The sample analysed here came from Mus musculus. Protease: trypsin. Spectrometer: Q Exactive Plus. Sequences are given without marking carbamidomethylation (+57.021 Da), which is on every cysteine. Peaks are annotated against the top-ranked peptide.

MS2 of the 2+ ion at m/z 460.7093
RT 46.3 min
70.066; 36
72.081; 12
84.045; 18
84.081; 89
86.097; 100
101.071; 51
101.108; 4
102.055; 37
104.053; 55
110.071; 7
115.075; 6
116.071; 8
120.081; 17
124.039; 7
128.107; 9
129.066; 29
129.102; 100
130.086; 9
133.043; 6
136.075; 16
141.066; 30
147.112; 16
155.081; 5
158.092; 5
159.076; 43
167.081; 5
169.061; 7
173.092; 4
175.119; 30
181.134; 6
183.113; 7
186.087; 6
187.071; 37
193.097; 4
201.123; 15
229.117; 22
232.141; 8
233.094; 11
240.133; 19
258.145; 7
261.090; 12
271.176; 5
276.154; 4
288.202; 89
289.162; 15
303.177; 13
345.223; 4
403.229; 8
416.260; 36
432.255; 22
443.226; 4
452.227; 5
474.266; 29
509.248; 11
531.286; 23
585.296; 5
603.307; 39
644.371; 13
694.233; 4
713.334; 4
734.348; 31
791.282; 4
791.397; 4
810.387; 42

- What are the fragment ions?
  - y1, 175.119
- y2, 288.202
- y3, 403.229
- y4, 474.266
- y5, 603.307
- y6, 734.348
- b2, 187.071
- y1-NH3, 158.092
- y2-NH3, 271.176
- y5-H2O, 585.296
- b2-H2O, 169.061
- a2, 159.076
- Imm-E-H2O, 84.045
- Imm-L/I, 86.097
- Imm-E, 102.055
- Imm-M, 104.053

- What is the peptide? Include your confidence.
  1. GEMEADIR, 99%

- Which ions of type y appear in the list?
  y1, y2, y3, y4, y5 and y6.

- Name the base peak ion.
  m/z 86.097 is assigned as Imm-L/I, that is, the immonium ion of leucine or isoleucine.